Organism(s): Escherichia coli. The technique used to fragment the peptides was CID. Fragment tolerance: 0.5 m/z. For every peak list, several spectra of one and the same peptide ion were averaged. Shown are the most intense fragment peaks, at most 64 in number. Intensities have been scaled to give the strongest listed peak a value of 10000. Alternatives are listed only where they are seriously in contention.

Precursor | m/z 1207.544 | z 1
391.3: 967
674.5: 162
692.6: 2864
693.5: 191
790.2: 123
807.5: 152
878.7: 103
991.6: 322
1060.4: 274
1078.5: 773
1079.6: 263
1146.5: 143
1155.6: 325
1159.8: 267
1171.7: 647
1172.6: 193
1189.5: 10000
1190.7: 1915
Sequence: ESLADVSDSER
Certainty: 99%
Modifications: none
Share of listed intensity explained: 78%
Order taken from the database: L3-D5, V6-D8, S9-R11
Matched peaks:
391.3: y3
692.6: y6
991.6: y9
1078.5: y10
1189.5: p-H2O
693.5: y6 M+1
1079.6: y10 M+1